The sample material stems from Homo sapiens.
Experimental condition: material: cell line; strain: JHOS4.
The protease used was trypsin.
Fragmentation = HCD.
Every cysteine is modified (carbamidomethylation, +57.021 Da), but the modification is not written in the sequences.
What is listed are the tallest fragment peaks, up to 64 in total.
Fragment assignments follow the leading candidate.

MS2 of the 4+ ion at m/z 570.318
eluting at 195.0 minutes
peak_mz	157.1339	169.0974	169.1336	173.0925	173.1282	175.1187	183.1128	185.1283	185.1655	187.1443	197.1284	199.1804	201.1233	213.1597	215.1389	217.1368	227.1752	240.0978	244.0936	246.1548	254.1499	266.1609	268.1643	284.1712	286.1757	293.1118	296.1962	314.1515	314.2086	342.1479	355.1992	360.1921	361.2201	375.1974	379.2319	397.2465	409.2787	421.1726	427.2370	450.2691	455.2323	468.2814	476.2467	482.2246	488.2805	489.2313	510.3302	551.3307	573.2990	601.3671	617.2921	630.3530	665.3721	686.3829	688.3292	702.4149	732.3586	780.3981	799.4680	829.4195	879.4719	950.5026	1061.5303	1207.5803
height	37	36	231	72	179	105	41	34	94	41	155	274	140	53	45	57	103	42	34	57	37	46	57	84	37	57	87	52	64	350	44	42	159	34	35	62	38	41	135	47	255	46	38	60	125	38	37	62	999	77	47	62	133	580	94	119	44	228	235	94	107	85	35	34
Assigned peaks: 284.1712 y(2) +HK, 551.3307 y(5) +PGL, 665.3721 y(7) +GG, 780.3981 y(8) +D, 879.4719 y(9) +V, 950.5026 y(10) +A, 360.1921 y(11)+++ +Q, 227.1752 b(2) +LI, 314.2086 b(3) +S, 266.1609 y(2)-H2O, 1061.5303 y(11)-NH3, 296.1962 b(3)-H2O, 409.2787 b(4)-H2O, 199.1804 a(2)
Top hit: LISLLTAPVYEQAVDGGPGLHK
Confidence in the match: 90%
Elemental formula: C104H168N26O31
Calculated mass: 2277.2369 Da
Cleavages seen: 9 of 21
Protein match: Cullin-associated NEDD8-dissociated protein 2 (CAND2, O75155)
Protein positions: 777-798
Protein's organism: Homo sapiens
Precursor neutral mass: 2277.243 Da